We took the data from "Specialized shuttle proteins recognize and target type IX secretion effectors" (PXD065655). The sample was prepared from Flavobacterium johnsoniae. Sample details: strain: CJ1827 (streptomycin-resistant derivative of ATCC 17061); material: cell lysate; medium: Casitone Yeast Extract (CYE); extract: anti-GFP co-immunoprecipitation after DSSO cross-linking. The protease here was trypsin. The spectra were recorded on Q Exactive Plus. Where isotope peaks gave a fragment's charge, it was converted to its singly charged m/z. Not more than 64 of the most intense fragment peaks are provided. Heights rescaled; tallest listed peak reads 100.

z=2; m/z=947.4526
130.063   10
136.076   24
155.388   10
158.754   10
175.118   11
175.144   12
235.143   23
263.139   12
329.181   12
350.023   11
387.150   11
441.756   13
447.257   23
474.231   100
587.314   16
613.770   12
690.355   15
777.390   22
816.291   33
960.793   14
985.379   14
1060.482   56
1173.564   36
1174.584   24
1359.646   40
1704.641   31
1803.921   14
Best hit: YVNGTWLDQTEIPSDR (0.90)
Calculated monoisotopic mass: 1892.8905 Da; Error: +0.1 ppm; Intensity explained: 52%; Backbone bonds with an ion: 7 of 15; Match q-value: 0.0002; From protein: Endothelin-converting enzyme/putative endopeptidase (SAMN05444388_108136, A0A1M5RHI3); Taxon: Flavobacterium johnsoniae; Order taken from the database: Y1-V2, N3-T5, D8-E11, P13-D15
Fragment matches:
mz,ion
474.231,y4
1060.482,y9
1359.646,y11
1173.564,y10
136.076,imm(Y)
235.143,a2
587.314,y5
263.139,b2
175.118,y1